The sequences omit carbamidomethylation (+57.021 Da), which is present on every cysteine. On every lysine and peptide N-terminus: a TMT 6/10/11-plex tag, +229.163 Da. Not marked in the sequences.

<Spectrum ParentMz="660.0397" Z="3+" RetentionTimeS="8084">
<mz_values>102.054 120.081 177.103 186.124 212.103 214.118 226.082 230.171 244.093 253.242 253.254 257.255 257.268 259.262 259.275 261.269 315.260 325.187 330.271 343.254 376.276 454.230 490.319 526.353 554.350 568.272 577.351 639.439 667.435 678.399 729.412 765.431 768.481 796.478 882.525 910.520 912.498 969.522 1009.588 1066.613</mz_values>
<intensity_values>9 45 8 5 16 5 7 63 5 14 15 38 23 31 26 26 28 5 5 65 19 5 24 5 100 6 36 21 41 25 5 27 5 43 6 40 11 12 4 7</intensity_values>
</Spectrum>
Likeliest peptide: IPNIENVGFSTSNK
Certainty: 99%
Other contenders: none in contention
Precursor error: +1.8 ppm
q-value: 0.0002
Protein match: VWFD domain-containing protein (MGAL_10B075027, A0A8B6DL53)
Neutral mass: 1977.097 Da
Order not shown by the fragments: P2-N3
Interpreted peaks:
y1: 376.276
y2: 490.319
y3: 577.351
y4: 678.399
y5: 765.431
y6: 912.498
y7: 969.522
b1: 343.254
b3: 554.350
b4: 667.435
b5: 796.478
b6: 910.520
b7: 1009.588
b8: 1066.613
a1: 315.260
a3: 526.353
a4: 639.439
a5: 768.481
a6: 882.525
NV-CO internal: 186.124
PN internal: 212.103
NV internal: 214.118
EN-H2O internal: 226.082
EN internal: 244.093
PNI internal: 325.187
PNIE internal: 454.230
PNIEN internal: 568.272
immonium E: 102.054
immonium F: 120.081
whole tag: 230.171

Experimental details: Organism: Mytilus galloprovincialis. Sample conditions: material: oocytes; multiplexed conditions: seawater control, DMSO 1.5 M, ethylene glycol 1.5 M, each cryoprotectant with flash freezing or monitored slow freezing; fraction: 6. Proteolytic enzyme: trypsin. Tandem mass spectra were obtained on LTQ Orbitrap Elite.